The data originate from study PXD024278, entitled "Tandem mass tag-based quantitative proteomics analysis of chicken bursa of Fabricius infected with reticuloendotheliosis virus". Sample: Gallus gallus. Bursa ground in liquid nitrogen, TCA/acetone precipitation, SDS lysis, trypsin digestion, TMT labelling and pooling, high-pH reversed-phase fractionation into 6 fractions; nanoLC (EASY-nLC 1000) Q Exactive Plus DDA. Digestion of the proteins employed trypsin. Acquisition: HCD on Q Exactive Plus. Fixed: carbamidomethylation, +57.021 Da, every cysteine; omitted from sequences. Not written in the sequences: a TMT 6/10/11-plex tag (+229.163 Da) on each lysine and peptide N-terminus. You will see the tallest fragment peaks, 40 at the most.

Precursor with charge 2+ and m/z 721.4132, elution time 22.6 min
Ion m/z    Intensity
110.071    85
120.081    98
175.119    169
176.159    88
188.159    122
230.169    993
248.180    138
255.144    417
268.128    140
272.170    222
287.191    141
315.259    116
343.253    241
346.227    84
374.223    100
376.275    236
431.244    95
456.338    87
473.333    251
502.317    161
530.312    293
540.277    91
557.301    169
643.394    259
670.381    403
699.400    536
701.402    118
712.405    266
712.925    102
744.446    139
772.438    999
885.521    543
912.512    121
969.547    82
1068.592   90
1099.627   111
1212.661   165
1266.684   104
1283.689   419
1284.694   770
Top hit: GSGVLELPSTPR - 99%
PTMs: only the fixed ones; Calculated mass: 1440.8139 Da; Mass error: -1.4 ppm; Intensity explained: 59%; Backbone bonds with an ion: 9 of 11; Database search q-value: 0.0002; Residues whose order the peaks leave open: P8-T10
Annotated peaks: y1 175.119; tag ion 230.169; y2-17 255.144; y2 272.170; b1 287.191; a2 346.227; b2 374.223; b3 431.244; a4 502.317; b4 530.312; y5-17 540.277; y5 557.301; b5 643.394; y6 670.381; precursor-18(2+) 712.405; a6 744.446; b6 772.438; b7 885.521; y8 912.512; y10 1068.592